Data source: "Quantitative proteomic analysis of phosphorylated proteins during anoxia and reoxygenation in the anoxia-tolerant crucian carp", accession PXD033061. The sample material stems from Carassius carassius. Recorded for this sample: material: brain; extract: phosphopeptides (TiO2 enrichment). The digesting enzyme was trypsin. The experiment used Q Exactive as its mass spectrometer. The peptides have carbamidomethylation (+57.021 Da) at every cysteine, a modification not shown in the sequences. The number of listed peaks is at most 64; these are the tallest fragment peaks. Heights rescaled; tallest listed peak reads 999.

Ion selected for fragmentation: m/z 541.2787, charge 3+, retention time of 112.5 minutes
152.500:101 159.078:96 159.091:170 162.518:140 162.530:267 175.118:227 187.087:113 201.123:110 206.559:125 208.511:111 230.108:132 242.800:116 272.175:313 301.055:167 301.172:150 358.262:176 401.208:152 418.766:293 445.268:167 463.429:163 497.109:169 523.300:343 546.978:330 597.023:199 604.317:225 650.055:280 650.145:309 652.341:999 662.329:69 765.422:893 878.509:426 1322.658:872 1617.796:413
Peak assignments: 175.118 is y(1) | 523.300 is y(4) | 652.341 is y(5) | 765.422 is y(6) | 878.509 is y(7) | 604.317 is y(10)²⁺ | 1322.658 is y(11) | 272.175 is a(2) | 159.091 is immonium W
First choice: IWDAEELLEGYKR (0.99)
Mods: none
Theoretical neutral mass: 1620.8148 Da
Error: -0.3 ppm
Share of listed intensity explained: 51%
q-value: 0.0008
Measured neutral mass: 1620.814 Da
Residues whose order the peaks leave open: I1-W2, A4-E6, G10-K12